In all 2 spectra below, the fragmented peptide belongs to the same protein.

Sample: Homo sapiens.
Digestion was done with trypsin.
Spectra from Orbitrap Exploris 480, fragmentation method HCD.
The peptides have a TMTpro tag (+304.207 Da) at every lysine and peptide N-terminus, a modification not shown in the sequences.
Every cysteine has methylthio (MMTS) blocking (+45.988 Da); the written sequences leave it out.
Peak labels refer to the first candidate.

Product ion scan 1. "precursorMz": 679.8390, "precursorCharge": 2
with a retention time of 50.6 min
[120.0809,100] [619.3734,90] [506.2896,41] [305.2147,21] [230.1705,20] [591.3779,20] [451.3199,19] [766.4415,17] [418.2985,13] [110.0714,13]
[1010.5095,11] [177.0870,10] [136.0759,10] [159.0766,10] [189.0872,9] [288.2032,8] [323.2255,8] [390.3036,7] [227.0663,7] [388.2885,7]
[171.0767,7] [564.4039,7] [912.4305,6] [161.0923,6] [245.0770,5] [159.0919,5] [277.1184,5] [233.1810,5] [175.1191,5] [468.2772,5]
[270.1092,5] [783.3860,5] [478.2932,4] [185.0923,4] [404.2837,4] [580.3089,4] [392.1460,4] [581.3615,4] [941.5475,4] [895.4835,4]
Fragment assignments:
177.0870,y2
506.2896,b2
619.3734,b3
766.4415,b4
895.4835,b5
1010.5095,b6
159.0766,y2-H2O
478.2932,a2
591.3779,a3
161.0923,int. TS-CO
171.0767,int. TS-H2O
189.0872,int. TS
227.0663,int. ED-H2O
245.0770,int. ED
277.1184,int. FE
392.1460,int. FED
120.0809,immonium F
305.2147,tag ion
ID: SNLFEDATSA
Confidence in the match: 0.99

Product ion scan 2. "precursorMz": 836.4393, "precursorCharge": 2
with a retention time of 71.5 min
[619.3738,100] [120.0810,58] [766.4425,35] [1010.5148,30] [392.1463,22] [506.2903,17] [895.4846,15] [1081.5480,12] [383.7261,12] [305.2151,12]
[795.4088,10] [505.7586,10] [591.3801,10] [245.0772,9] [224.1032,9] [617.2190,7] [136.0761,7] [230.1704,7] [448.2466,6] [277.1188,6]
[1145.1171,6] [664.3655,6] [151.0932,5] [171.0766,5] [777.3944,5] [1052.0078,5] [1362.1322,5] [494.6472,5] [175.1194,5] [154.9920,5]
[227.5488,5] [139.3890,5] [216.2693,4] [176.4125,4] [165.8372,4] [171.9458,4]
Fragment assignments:
777.3944,y8
506.2903,b2
619.3738,b3
766.4425,b4
895.4846,b5
1010.5148,b6
1081.5480,b7
591.3801,a3
245.0772,int. ED
277.1188,int. FE
392.1463,int. FED
120.0810,immonium F
305.2151,tag ion
ID: SNLFEDATSALVT
Confidence in the match: 0.99

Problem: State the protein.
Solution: UV excision repair protein RAD23 homolog B (RAD23B, P54727).

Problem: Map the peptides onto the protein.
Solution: SNLFEDATSA (174-183), SNLFEDATSALVT (174-186).

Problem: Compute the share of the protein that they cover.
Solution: Coverage by residue: 13 of 409 (3%).